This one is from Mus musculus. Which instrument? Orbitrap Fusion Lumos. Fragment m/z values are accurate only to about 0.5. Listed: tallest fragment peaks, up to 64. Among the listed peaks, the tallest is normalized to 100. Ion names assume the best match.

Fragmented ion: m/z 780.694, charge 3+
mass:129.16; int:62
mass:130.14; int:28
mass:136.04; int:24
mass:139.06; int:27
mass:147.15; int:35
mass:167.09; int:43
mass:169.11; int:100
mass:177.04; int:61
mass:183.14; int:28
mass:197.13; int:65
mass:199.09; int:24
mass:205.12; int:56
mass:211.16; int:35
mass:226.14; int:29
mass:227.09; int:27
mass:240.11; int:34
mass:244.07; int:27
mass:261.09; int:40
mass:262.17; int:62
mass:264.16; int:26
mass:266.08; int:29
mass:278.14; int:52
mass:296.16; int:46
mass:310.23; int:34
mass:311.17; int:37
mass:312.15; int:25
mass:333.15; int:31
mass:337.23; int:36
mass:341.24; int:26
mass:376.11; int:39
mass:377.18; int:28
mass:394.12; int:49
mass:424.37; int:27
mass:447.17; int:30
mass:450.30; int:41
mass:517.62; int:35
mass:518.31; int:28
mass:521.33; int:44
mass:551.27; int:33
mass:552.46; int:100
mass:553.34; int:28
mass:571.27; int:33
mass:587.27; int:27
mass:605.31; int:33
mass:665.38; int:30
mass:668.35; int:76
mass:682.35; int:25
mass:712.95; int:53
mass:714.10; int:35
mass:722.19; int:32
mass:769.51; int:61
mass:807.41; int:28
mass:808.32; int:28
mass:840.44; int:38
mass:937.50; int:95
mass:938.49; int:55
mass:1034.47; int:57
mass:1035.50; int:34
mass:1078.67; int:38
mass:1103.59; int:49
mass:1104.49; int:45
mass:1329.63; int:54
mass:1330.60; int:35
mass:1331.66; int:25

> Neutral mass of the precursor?
The value is 2339.060 Da, the product of (m/z − 1.00728) and 3.

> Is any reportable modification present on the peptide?
Yes. On the peptide: phosphorylation on S12.

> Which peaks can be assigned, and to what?
147.15 y1, 278.14 y2, 551.27 y5, 682.35 y6, 769.51 y7, 840.44 y8, 937.50 y9, 1034.47 y10, 205.12 b2, 262.17 b3, 129.16 y1-H2O, 552.46 y11-H3PO4++, 244.07 b3-H2O, 587.27 b6-NH3, 177.04 a2, 938.49 y9 isotope, 1035.50 y10 isotope

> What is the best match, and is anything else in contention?
GFGVENPVLPES(ph)PPASMSSVMK
Probability correct: 99%
Alternative assignments: none in contention

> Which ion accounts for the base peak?
The signal at m/z 552.46 corresponds to y11-H3PO4++, namely the last 11 residues (SPPASMSSVMK), charge 2+ after loss of phosphoric acid.